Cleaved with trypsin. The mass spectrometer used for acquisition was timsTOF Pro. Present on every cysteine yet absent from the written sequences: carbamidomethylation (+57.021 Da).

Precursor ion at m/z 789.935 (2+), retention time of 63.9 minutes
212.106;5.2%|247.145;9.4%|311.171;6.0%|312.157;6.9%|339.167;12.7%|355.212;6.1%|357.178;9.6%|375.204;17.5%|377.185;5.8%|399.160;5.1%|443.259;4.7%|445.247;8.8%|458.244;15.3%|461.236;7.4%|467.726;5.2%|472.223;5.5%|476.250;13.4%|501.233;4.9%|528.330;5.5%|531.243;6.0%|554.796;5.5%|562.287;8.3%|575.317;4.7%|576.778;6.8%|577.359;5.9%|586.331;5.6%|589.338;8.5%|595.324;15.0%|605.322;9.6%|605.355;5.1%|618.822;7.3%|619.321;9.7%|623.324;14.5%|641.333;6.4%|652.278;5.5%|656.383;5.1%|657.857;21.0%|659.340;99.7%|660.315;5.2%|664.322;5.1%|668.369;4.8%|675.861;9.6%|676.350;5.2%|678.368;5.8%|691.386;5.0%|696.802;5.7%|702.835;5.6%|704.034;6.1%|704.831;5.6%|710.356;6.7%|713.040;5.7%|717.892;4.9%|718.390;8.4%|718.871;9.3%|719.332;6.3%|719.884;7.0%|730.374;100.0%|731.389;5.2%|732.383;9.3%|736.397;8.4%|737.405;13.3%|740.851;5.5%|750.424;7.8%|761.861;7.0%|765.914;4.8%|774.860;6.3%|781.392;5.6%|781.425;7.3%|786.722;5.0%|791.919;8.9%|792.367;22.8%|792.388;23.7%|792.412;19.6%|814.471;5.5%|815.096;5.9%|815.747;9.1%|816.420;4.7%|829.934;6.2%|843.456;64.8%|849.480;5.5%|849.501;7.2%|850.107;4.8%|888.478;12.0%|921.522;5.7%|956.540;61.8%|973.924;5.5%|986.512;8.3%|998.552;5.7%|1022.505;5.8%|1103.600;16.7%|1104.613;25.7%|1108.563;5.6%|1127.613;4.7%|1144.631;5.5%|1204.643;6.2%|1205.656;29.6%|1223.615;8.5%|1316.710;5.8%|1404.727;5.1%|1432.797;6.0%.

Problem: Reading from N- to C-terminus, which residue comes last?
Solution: K, lysine.

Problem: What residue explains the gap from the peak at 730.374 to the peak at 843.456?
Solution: Spacing 113.082 -> leucine or isoleucine (L/I), residue mass 113.084.

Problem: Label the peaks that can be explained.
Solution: 461.236 y4, 562.287 y5, 659.340 y6, 730.374 y7, 843.456 y8, 956.540 y9, 1103.600 y10, 1204.643 y11, 247.145 b2, 375.204 b3, 476.250 b4, 623.324 b5, 736.397 b6, 849.480 b7, 641.333 y6-H2O, 357.178 y7-NH3++, 657.857 y12-H2O++, 458.244 b4-H2O, 718.390 b6-H2O, 595.324 a5, 781.425 parent-NH3++

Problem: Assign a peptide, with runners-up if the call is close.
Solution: FVQTFILAPTENAK
Match confidence: near certain, 99%